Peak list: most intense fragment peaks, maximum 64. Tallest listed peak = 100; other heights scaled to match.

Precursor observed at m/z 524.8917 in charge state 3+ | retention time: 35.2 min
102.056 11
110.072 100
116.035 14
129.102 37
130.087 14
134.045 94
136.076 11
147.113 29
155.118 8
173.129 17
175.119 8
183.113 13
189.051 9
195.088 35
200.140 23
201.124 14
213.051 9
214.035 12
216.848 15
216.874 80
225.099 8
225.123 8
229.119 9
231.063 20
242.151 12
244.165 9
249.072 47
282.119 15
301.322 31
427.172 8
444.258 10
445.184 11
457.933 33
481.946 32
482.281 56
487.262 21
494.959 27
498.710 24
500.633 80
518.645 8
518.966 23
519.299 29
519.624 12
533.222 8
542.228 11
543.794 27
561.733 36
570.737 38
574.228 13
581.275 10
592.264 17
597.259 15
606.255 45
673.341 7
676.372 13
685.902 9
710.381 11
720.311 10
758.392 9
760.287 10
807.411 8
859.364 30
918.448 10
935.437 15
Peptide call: HGSYEN(+0.98)AVHSGALDD [0.95]
Formula: C65H93N19O27
Calculated mass: 1571.6488 Da
Mass error: +2.8 ppm
Matched intensity: 45%
Backbone bonds with an ion: 12 of 14
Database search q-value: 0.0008
Taxon: Mus musculus
Measured neutral mass: 1571.653 Da
Peak assignments: y1 +D 134.05, y2 +D 249.07, b2 +HG 195.09, b3 +S 282.12, b4 +Y 445.18, b5 +E 574.23, b7 +N(+0.98)A 760.29, b8 +V 859.36, b9++ +H 498.71, b10++ +S 542.23, b11++ +G 570.74, b12++ +A 606.26, b14++ +LD 720.31, y1-H2O 116.04, y2-H2O 231.06, b4-H2O 427.17, b10-H2O++ 533.22, b11-H2O++ 561.73, b12-H2O++ 597.26, internal LD-CO 201.12, internal HS 225.10, internal LD 229.12, internal GAL 242.15, imm(E) 102.06, imm(H) 110.07, imm(Y) 136.08

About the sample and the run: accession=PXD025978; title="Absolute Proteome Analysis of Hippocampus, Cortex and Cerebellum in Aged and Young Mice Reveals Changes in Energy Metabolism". Sample species: Mus musculus. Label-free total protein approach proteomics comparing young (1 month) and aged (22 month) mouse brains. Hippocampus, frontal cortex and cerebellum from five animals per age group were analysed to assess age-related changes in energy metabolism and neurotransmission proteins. The sample was digested using trypsin. Mass spectrometer Q Exactive HF, fragmentation HCD.